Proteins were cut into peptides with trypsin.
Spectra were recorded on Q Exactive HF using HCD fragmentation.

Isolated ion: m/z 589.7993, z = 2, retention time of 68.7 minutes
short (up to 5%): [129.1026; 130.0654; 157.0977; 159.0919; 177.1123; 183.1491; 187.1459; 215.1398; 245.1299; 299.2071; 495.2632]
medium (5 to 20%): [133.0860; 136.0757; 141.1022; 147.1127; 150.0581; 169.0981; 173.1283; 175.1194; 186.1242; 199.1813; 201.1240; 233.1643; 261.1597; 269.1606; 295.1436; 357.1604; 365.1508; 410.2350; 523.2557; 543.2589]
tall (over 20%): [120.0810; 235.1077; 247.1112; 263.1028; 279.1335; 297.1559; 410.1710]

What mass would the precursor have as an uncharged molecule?
Multiplying (m/z − 1.00728) by 2 gives a neutral mass of 1177.584 Da.

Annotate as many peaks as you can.
y1 +M 150.0581
y2 +P 247.1112
y5 +PAQ 543.2589
b2 +DF 263.1028
b3 +F 410.1710
b4 +L 523.2557
y3-H2O 357.1604
a2 235.1077
a4 495.2632
internal PA-CO 141.1022
internal PA 169.0981
internal FL-CO 233.1643
internal FL 261.1597
internal FF 295.1436
internal PAQ 297.1559
immonium F 120.0810

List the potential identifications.
* DFFLLPAQPM (prob. 99%)